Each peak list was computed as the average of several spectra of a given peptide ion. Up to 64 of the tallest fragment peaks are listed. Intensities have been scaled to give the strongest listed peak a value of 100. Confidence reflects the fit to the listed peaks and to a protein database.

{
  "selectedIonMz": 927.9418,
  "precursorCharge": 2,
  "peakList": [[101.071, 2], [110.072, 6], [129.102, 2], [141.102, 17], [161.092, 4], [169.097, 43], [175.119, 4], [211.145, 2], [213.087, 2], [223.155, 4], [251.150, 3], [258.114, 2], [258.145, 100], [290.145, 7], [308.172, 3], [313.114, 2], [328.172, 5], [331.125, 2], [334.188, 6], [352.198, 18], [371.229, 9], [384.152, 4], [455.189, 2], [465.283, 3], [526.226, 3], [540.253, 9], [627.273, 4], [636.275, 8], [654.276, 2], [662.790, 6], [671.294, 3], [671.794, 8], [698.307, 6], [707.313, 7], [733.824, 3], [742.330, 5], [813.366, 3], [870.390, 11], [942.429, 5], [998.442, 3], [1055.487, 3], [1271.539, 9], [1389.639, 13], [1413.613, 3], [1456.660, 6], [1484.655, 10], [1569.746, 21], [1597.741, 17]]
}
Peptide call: GGGRPDMAQAGGTDAAALPAA (confident, 99%)
Elemental formula: C75H123N25O28S | Theoretical neutral mass: 1853.8690 Da | Bonds covered: 12 of 20 | Protein's organism: Escherichia coli
Identified fragments: 101.071 (Imm-Q), 141.102 (internal PA-CO), 161.092 (y2), 169.097 (internal PA), 211.145 (internal LP), 213.087 (internal PD), 258.145 (y3), 328.172 (b4), 331.125 (internal GGTD), 371.229 (y4), 540.253 (b6), 627.273 (b14-H2O^2), 636.275 (b14^2), 662.790 (b15-H2O^2), 671.294 (b7), 671.794 (b15^2), 698.307 (b16-H2O^2), 707.313 (b16^2), 733.824 (b17-H2O^2), 742.330 (b8), 870.390 (b9), 998.442 (b11), 1271.539 (b14), 1413.613 (b16), 1456.660 (a17), 1484.655 (b17), 1569.746 (a18), 1597.741 (b18)

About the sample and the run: Derived from Escherichia coli. The peptide ions were fragmented by HCD.